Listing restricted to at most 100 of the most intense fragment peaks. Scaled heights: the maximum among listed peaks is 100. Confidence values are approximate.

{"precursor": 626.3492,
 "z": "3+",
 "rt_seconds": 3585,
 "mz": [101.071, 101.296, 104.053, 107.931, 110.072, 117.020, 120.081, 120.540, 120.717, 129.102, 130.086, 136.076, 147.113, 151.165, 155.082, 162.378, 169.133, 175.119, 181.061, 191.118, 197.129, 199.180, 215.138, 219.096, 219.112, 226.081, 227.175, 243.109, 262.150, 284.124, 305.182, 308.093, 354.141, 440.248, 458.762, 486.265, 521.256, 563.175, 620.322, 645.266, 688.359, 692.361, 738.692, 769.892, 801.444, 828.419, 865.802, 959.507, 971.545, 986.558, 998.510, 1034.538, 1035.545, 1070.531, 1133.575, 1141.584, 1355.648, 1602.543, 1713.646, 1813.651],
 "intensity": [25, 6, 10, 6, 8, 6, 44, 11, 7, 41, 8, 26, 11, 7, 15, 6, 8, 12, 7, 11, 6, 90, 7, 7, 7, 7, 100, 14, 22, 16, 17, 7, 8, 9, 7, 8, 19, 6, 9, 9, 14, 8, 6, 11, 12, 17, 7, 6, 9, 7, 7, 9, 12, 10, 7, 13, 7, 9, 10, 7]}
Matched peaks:
- immonium H, 110.072
- y1-H2O+, 129.102
- y1-NH3+, 130.086
- y1+, 147.113
- a2+, 199.180
- b2+, 227.175
- PGE internal, 284.124
- y3+, 305.182
- y5+, 521.256
- y6+, 620.322
- y12++, 692.361
- y8+, 828.419
- y10+, 1141.584
Best hit: LLLPGELAK[Glutaryl]HAVSEGTK
ID confidence: good, 90%
Mods: glutarylation on K9
Molecular formula: C84H141N21O27
Monoisotopic mass: 1876.0306 Da
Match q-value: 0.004
Observed mass: 1876.026 Da
Order not fixed by the main ion series: L3-G5, E6-L7, A8-K9, H10-A11, S13-E14, G15-T16

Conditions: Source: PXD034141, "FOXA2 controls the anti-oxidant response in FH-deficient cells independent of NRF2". The origin of the sample is Mus musculus. Sample details: strain: Fh1-/- clone 1 cell line; material: cells; genotype: Fh1 knockout; time: 48 hours culture; extract: RIME immunoprecipitation, on-bead tryptic digest. Proteolysis: trypsin. Instrument used: Q Exactive HF. Fragmentation used: HCD.